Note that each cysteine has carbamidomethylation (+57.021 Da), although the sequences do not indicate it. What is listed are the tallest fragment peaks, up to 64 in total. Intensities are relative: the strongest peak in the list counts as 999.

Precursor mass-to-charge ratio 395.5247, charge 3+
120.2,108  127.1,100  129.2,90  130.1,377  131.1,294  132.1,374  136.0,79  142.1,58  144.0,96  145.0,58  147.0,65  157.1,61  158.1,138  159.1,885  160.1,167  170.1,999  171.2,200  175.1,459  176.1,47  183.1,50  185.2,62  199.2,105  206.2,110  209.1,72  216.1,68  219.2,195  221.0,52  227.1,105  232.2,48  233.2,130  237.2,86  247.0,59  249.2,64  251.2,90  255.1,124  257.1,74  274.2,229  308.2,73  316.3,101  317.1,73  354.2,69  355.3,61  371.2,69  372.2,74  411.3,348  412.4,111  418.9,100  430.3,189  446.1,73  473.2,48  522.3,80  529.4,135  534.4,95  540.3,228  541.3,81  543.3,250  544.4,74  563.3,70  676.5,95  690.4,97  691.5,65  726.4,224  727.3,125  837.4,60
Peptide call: WGSQWEHVR [almost certain, 98%]
PTMs: none
Formula: C54H73N17O14
Bonds covered: 5 of 8
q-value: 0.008
Taxon: Mycolicibacterium smegmatis
Measured neutral mass: 1183.552 Da
Residues the ladder does not order: W1-Q4
Peak identities:
120.2,108 [unknown]  127.1,100 [unknown]  129.2,90 [unknown]  130.1,377 [unknown]  131.1,294 [unknown]  132.1,374 [unknown]  136.0,79 [unknown]  142.1,58 [unknown]  144.0,96 [unknown]  145.0,58 [unknown]  147.0,65 [unknown]  157.1,61 [y1-H2O]  158.1,138 [y1-NH3]  159.1,885 [immonium W]  160.1,167 [unknown]  170.1,999 [unknown]  171.2,200 [unknown]  175.1,459 [y1]  176.1,47 [unknown]  183.1,50 [unknown]  185.2,62 [unknown]  199.2,105 [unknown]  206.2,110 [y3^2+]  209.1,72 [unknown]  216.1,68 [a2]  219.2,195 [unknown]  221.0,52 [unknown]  227.1,105 [unknown]  232.2,48 [unknown]  233.2,130 [unknown]  237.2,86 [unknown]  247.0,59 [unknown]  249.2,64 [unknown]  251.2,90 [unknown]  255.1,124 [unknown]  257.1,74 [y2-NH3]  274.2,229 [y2]  308.2,73 [unknown]  316.3,101 [unknown]  317.1,73 [unknown]  354.2,69 [unknown]  355.3,61 [unknown]  371.2,69 [unknown]  372.2,74 [unknown]  411.3,348 [y3]  412.4,111 [y3 isotope]  418.9,100 [y6-H2O^2+]  430.3,189 [unknown]  446.1,73 [unknown]  473.2,48 [unknown]  522.3,80 [y4-H2O]  529.4,135 [unknown]  534.4,95 [unknown]  540.3,228 [y4]  541.3,81 [y4 isotope]  543.3,250 [unknown]  544.4,74 [unknown]  563.3,70 [unknown]  676.5,95 [unknown]  690.4,97 [unknown]  691.5,65 [unknown]  726.4,224 [y5]  727.3,125 [y5 isotope]  837.4,60 [y6-NH3]

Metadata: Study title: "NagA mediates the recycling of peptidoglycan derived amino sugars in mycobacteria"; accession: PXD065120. In terms of species, the sample is from Mycolicibacterium smegmatis. Sample conditions: material: whole cells; medium: Middlebrook 7H9; time: mid-exponential phase (OD600 0.8); genotype: wild type. Proteins were digested with trypsin. The measurements were made on Orbitrap Fusion. Fragment m/z values are accurate only to about 0.5.